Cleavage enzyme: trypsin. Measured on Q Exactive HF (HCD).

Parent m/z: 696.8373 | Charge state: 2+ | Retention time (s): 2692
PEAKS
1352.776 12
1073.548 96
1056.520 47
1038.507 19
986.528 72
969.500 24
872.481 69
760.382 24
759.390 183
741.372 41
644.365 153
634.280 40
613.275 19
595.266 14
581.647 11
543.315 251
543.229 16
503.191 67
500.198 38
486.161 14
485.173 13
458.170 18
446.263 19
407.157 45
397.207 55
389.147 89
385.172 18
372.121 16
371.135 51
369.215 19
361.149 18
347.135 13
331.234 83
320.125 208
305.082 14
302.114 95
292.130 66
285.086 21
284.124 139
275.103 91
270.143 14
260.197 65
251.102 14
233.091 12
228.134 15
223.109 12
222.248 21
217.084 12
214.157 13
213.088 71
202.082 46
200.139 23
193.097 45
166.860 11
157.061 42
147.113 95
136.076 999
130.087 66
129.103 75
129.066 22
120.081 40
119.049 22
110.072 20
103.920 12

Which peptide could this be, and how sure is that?
* (+27.99)-QYSNIDTPDALK, strong, 90%

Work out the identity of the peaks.
y1 +K at 147.113 | y2 +L at 260.197 | y3 +A at 331.234 | y4 +D at 446.263 | y5 +P at 543.315 | y6 +T at 644.365 | y7 +D at 759.390 | y8 +I at 872.481 | y10 +SN at 1073.548 | b1 +(+27.99)-Q at 157.061 | b2 +Y at 320.125 | b3 +S at 407.157 | b5 +NI at 634.280 | y1-H2O at 129.103 | y1-NH3 at 130.087 | y9-NH3 at 969.500 | y10-NH3 at 1056.520 | b2-H2O at 302.114 | b3-H2O at 389.147 | b4-H2O at 503.191 | a1 at 129.066 | a2 at 292.130 | NI-CO internal at 200.139 | SN internal at 202.082 | PD internal at 213.088 | DT internal at 217.084 | YS-CO internal at 223.109 | NI internal at 228.134 | YS-H2O internal at 233.091 | YS internal at 251.102 | PDA internal at 284.124 | TPDA internal at 385.172 | PDAL internal at 397.207 | imm(Y) at 136.076